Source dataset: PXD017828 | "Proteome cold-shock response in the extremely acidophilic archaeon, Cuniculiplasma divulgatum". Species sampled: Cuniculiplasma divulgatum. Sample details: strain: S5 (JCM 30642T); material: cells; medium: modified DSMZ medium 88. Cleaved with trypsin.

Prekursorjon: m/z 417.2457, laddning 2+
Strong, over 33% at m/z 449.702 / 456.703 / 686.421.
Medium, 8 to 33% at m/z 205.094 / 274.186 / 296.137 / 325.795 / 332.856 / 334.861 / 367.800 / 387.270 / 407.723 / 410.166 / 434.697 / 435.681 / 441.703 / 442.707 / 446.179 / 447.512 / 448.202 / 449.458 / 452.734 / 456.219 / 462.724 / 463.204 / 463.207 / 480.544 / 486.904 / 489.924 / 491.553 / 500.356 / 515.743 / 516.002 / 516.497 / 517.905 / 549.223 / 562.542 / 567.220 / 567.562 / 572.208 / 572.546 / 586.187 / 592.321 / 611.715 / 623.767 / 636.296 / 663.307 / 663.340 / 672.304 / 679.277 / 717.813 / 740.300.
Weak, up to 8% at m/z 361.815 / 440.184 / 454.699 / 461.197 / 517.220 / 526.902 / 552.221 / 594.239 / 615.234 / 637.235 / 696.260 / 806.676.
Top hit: FGEILVR
How sure: 0.98
Formula: C39H64N10O10
Monoisotopic mass: 832.4807 Da
Mass error: -4.6 ppm
Matched intensity: 17%
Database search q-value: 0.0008
Measured neutral mass: 832.477 Da
Fragment matches: 205.09 -> b2 | 274.19 -> y2 | 387.27 -> y3 | 500.36 -> y4 | 686.42 -> y6